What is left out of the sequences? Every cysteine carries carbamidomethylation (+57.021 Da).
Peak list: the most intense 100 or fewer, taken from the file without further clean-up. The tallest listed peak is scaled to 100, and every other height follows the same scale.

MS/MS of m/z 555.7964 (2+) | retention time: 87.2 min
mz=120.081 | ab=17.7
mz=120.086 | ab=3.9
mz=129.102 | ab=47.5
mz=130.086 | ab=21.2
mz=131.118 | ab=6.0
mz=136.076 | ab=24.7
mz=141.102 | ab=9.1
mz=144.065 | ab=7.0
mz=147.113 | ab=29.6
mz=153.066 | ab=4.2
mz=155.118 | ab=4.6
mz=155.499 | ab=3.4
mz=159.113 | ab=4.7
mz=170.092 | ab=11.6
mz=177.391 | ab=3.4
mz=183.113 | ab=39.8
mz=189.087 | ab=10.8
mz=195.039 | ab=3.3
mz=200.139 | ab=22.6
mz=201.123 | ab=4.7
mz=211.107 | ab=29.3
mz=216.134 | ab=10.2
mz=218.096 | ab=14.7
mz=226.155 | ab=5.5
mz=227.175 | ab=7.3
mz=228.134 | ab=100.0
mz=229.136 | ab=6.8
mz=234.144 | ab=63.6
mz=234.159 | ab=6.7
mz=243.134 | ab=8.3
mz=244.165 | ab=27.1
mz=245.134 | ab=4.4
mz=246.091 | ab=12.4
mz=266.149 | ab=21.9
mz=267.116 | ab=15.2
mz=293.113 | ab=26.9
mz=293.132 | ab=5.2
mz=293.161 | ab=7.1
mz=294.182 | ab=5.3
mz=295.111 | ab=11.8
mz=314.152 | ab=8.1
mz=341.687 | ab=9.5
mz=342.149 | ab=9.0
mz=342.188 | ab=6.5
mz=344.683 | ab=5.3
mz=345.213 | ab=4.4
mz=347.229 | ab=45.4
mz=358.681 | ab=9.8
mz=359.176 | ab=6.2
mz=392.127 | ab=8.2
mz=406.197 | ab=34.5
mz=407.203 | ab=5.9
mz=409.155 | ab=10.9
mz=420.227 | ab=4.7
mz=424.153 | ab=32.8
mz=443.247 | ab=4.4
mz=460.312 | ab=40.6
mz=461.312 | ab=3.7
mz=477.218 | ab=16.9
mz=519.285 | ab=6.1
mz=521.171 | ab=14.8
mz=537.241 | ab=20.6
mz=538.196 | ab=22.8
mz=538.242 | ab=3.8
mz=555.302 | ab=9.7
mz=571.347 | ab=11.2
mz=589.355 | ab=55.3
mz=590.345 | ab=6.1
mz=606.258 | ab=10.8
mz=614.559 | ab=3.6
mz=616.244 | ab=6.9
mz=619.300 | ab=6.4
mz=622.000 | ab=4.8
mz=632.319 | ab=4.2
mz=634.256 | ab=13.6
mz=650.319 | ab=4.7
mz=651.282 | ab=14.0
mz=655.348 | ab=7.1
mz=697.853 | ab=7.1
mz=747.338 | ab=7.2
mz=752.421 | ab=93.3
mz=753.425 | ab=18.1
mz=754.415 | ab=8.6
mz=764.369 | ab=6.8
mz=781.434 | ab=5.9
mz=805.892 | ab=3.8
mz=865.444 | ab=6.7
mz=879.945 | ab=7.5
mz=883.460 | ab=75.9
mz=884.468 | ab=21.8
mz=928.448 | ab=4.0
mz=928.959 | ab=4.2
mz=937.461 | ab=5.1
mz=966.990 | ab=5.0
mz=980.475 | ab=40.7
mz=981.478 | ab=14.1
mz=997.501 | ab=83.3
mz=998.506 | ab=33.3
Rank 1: INMYELLSK (confidence 99%)
Modified residues: none; Chemical formula: C50H83N11O15S; Backbone bonds with an ion: 8 of 8; Measured neutral mass: 1109.578 Da
Marked peaks: 228.13 [b2], 752.42 [y6], 997.50 [y8], 883.46 [y7], 234.14 [y2], 589.36 [y5], 129.10 [y1-H2O], 347.23 [y3], 980.48 [y8-NH3], 460.31 [y4], 183.11 [int(LS-H2O)], 406.20 [int(YEL)], 998.51 [y8 M+1], 424.15 [int(MYE)], 147.11 [y1], 211.11 [b2-NH3], 293.11 [int(YE)], 136.08 [Imm-Y], 538.20 [int(NMYE)], 200.14 [a2], 884.47 [y7 M+1], 130.09 [y1-NH3], 537.24 [int(MYEL)], 753.43 [y6 M+1], 267.12 [int(MY-CO)], 218.10 [int(NM-CO)], 981.48 [y8-NH3 M+1], 651.28 [b5], 634.26 [b5-NH3], 246.09 [int(NM)], 295.11 [int(MY)], 571.35 [y5-H2O], 409.16 [int(NMY)], 216.13 [y2-H2O], 342.15 [b3-NH3], 243.13 [int(EL)], 227.18 [int(LL)], 747.34 [b6-NH3], 229.14 [b2 M+1], 764.37 [b6], 865.44 [y7-H2O], 359.18 [b3], 407.20 [int(YEL) M+1], 201.12 [int(LS)], 443.25 [int(ELLS)], 538.24 [int(MYEL) M+1], 461.31 [y4 M+1]

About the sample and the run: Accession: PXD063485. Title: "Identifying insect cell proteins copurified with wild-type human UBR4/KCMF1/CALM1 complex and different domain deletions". Organism(s): Trichoplusia ni. The sample: strain: High Five cells; material: purified recombinant human UBR4/KCMF1/CALM1 complex with copurified insect proteins; extract: HisTrap affinity and size-exclusion purification. Digestion of the proteins employed trypsin. Fragment spectra were generated by HCD and measured on Orbitrap Exploris 480.